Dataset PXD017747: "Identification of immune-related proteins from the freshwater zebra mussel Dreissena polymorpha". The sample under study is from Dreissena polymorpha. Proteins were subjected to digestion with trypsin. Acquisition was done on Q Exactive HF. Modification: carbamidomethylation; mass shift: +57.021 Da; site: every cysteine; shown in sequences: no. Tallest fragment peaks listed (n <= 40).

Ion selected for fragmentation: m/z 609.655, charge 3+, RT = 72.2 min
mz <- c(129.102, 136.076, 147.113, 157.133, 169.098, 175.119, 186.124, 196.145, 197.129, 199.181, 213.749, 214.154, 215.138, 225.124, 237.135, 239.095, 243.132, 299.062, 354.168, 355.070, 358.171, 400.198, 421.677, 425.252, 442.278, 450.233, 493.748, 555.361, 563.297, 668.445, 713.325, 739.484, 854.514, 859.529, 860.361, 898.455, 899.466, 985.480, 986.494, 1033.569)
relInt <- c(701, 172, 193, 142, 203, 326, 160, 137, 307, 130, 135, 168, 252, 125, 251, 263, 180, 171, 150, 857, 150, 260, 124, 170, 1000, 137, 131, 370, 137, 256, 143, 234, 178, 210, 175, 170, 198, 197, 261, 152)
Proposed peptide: VHYPSEM[Oxidation]LDALIPAVR (prob. 99%)
PTMs: oxidation on M7; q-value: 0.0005; Protein's organism: Dreissena polymorpha; Neutral mass: 1825.943 Da; Order not fixed by the main ion series: V1-H2, P4-E6, P13-V15
Matched peaks: y1 at 175.119; y4 at 442.278; y5 at 555.361; y6 at 668.445; y7 at 739.484; y8 at 854.514; b2 at 237.135; b3 at 400.198; b6 at 713.325; b7 at 860.361; y4-NH3 at 425.252; b7-H2O²⁺ at 421.677; Y immonium at 136.076